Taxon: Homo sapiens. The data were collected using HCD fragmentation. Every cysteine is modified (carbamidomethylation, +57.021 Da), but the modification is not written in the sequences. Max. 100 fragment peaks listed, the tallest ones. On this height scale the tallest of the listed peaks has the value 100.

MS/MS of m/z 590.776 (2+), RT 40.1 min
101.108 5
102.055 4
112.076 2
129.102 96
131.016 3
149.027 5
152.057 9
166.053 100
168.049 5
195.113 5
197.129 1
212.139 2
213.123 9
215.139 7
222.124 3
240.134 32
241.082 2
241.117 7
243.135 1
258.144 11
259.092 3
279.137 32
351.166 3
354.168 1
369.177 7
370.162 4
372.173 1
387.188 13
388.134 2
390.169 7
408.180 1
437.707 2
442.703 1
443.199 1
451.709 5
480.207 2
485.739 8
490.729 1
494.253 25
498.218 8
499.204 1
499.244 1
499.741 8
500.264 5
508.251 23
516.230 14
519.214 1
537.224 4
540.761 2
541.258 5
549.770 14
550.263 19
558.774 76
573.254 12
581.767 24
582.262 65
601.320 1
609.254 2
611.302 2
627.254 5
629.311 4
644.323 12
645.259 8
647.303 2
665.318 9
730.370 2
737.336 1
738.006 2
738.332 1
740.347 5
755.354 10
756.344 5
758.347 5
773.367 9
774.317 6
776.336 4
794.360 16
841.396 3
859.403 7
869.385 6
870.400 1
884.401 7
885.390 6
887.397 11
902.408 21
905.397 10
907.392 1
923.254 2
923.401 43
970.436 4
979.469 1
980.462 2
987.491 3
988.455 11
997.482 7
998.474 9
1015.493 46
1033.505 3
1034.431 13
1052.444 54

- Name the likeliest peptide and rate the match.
  KEEEKEELM[Oxidation], very high, 99%

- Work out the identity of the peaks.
  166.053,y1
279.137,y2
408.180,y3
537.224,y4
665.318,y5
794.360,y6
923.401,y7
1052.444,y8
258.144,b2
387.188,b3
516.230,b4
644.323,b5
773.367,b6
902.408,b7
451.709,b7^2
1015.493,b8
508.251,b8^2
215.139,y2-64
390.169,y3-18
519.214,y4-18
601.320,y5-64
647.303,y5-18
859.403,y7-64
905.397,y7-18
1034.431,y8-18
240.134,b2-18
241.117,b2-17
369.177,b3-18
370.162,b3-17
498.218,b4-18
499.204,b4-17
755.354,b6-18
756.344,b6-17
884.401,b7-18
885.390,b7-17
442.703,b7-18^2
443.199,b7-17^2
997.482,b8-18
998.474,b8-17
499.244,b8-18^2
499.741,b8-17^2
101.108,a1
558.774,p-64^2
581.767,p-18^2
582.262,p-17^2
241.082,EE-18 internal
243.135,EL internal
259.092,EE internal
354.168,EEL-18 internal
372.173,EEL internal
388.134,EEE internal
102.055,immonium E